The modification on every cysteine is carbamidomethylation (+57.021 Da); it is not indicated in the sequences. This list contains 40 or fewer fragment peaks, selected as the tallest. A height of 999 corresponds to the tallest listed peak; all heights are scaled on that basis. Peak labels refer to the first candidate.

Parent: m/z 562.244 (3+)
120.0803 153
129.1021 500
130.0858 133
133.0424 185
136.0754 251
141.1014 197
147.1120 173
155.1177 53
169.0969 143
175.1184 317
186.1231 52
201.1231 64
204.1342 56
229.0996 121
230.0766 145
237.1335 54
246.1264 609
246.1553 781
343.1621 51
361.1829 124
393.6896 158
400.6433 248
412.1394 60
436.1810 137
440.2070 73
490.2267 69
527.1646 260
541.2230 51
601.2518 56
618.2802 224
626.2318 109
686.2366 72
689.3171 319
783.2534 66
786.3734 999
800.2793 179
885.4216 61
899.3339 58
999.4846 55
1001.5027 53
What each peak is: y1 (175.1184), y2 (246.1553), y3 (361.1829), y4 (490.2267), y5 (618.2802), y6 (689.3171), y7 (786.3734), y7(2+) (393.6896), y9 (999.4846), b5 (686.2366), b6 (800.2793), b6(2+) (400.6433), y5-NH3 (601.2518), b6-NH3 (783.2534), a1 (133.0424), a2 (246.1264), int(PA-CO) (141.1014), int(PA) (169.0969), int(CHN) (412.1394), int(DCHN) (527.1646), int(PAQED) (541.2230)
Match: CLDCHNVPAQEDAR, probability 0.99
Modifications: only the fixed ones | Bond coverage: 9 of 13 | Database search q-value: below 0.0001 | Source protein: CRC domain-containing protein (PTTT1_LOCUS2519, A0A8J9TD19) | Protein positions: 244-257 | Neutral mass: 1683.710 Da

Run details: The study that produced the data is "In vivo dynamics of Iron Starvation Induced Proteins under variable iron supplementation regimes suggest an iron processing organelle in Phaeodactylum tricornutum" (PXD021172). This one is from Phaeodactylum tricornutum. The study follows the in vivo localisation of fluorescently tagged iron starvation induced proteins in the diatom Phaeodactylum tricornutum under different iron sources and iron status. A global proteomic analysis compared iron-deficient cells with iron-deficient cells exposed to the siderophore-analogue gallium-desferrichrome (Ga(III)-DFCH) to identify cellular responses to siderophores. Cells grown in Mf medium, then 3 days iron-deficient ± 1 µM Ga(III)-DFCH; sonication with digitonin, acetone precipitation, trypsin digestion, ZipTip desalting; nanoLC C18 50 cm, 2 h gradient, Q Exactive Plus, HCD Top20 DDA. Sample details: material: cells. The peptides come from proteins digested with trypsin. Acquisition instrument: Q Exactive Plus.